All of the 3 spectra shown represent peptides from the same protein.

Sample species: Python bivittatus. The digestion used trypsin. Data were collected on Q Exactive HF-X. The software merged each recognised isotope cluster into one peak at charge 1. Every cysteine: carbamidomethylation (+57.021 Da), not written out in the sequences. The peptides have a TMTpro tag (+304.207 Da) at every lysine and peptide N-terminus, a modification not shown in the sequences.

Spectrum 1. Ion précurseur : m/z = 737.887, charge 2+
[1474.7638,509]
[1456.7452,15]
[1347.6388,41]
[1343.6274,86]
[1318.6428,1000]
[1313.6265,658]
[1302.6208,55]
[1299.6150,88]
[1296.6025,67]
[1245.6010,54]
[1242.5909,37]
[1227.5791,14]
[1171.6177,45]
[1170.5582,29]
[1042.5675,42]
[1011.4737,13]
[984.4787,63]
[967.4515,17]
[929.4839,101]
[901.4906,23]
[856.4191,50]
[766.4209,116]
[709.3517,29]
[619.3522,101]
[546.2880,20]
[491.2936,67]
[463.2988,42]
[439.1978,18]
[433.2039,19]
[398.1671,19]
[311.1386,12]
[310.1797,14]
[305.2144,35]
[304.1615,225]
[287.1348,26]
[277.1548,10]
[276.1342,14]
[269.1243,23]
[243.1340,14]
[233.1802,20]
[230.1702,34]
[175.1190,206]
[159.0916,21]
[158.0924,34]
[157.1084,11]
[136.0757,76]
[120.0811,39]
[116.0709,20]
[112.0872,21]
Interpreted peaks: 175.12 -> y1 +R, 304.16 -> y2 +E, 433.20 -> y3 +E, 546.29 -> y4 +L, 709.35 -> y5 +Y, 856.42 -> y6 +F, 984.48 -> y7 +Q, 491.29 -> b1 +W, 619.35 -> b2 +Q, 766.42 -> b3 +F, 929.48 -> b4 +Y, 1042.57 -> b5 +L, 1171.62 -> b6 +E, 157.11 -> y1-H2O, 158.09 -> y1-NH3, 287.13 -> y2-NH3, 967.45 -> y7-NH3, 463.30 -> a1, 901.49 -> a4, 1474.76 -> parent, 439.20 -> int. QFY, 112.09 -> imm R-NH3, 120.08 -> imm F, 136.08 -> imm Y, 159.09 -> imm W, 305.21 -> whole tag
Best hit: WQFYLEER, high

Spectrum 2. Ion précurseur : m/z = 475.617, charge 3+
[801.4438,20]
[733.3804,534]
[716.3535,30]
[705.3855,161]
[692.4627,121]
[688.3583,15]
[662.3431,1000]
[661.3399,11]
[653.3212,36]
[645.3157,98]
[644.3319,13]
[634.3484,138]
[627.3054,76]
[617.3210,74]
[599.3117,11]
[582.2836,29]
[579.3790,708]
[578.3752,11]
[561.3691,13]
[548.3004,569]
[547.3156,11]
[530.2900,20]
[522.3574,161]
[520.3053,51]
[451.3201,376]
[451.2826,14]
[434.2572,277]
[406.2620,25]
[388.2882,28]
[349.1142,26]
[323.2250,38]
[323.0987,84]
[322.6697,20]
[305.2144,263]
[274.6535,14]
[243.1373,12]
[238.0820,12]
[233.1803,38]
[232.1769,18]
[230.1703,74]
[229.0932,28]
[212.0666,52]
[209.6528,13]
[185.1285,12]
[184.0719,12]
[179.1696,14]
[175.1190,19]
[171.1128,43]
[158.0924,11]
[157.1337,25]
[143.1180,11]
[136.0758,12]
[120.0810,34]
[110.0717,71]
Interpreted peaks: 451.32 -> y1 +K, 522.36 -> y2 +A, 579.38 -> y3 +G, 692.46 -> y4 +L, 434.26 -> b1 +E, 548.30 -> b2 +N, 662.34 -> b3 +N, 733.38 -> b4 +A, 561.37 -> y3-H2O, 530.29 -> b2-H2O, 644.33 -> b3-H2O, 645.32 -> b3-NH3, 716.35 -> b4-NH3, 406.26 -> a1, 520.31 -> a2, 634.35 -> a3, 705.39 -> a4, 143.12 -> int. LG-CO, 157.13 -> int. AL-CO, 171.11 -> int. LG, 185.13 -> int. AL, 229.09 -> int. NN, 305.21 -> whole tag
Best hit: ENNALGAK, high

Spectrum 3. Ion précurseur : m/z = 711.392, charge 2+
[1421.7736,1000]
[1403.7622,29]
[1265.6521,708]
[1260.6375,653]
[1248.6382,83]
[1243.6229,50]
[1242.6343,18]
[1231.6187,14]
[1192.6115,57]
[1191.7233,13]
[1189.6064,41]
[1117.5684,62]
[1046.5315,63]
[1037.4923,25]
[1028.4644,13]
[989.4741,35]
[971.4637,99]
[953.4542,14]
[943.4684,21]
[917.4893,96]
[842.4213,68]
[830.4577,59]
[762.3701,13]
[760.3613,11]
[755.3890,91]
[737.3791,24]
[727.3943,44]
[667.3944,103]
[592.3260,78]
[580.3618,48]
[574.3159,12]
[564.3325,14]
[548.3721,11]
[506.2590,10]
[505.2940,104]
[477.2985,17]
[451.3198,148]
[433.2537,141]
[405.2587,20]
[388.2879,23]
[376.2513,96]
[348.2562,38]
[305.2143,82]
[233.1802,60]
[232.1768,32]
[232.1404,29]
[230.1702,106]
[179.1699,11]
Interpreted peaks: 451.32 -> y1 +K, 580.36 -> y2 +E, 667.39 -> y3 +S, 830.46 -> y4 +Y, 917.49 -> y5 +S, 1046.53 -> y6 +E, 376.25 -> b1 +A, 505.29 -> b2 +E, 592.33 -> b3 +S, 755.39 -> b4 +Y, 842.42 -> b5 +S, 971.46 -> b6 +E, 574.32 -> b3-H2O, 737.38 -> b4-H2O, 953.45 -> b6-H2O, 348.26 -> a1, 477.30 -> a2, 564.33 -> a3, 727.39 -> a4, 943.47 -> a6, 1421.77 -> parent, 305.21 -> whole tag
Best hit: AESYSEK, high

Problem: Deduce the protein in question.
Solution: Protein ADP-ribosylarginine hydrolase-like protein 1 isoform X1 (ADPRHL1, A0A9F5MPV3).